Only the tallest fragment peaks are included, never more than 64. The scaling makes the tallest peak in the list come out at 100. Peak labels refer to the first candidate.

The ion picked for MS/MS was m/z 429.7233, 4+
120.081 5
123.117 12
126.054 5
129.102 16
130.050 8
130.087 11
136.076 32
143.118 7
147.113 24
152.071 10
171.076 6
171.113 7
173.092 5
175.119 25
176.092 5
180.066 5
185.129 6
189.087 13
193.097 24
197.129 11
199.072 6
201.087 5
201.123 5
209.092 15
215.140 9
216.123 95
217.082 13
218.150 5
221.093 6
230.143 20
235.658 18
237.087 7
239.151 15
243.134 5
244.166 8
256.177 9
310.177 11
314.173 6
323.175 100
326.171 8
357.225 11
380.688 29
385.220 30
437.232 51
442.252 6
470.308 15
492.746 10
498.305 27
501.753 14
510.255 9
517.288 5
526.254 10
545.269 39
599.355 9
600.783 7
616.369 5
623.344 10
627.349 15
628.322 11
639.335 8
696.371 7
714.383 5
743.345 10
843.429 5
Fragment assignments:
- 175.12: y1
- 230.14: y3++
- 323.18: y5++
- 380.69: y6++
- 437.23: y7++
- 501.75: y8++
- 545.27: y9++
- 256.18: b2
- 385.22: b3
- 498.31: b4
- 627.35: b5
- 714.38: b6
- 843.43: b7
- 442.25: y3-NH3
- 628.32: y5-NH3
- 743.35: y6-NH3
- 492.75: y8-H2O++
- 600.78: y10-H2O++
- 239.15: b2-NH3
- 696.37: b6-H2O
- 357.23: a3
- 470.31: a4
- 599.36: a5
- 189.09: int. ES-CO
- 199.07: int. ES-H2O
- 215.14: int. EL-CO
- 217.08: int. ES
- 243.13: int. EL
Candidate: VRELESELDGEQRR
Confidence: confident
Monoisotopic mass: 1714.8598 Da
Precursor mass error: +2.5 ppm
Explained intensity: 54%
Backbone bonds with an ion: 10 of 13
Protein's organism: Caenorhabditis elegans

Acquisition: Organisms in this study: Caenorhabditis elegans and Homo sapiens. Cleavage enzyme: trypsin. Peptides were fragmented with HCD and the spectra were recorded on Q Exactive HF.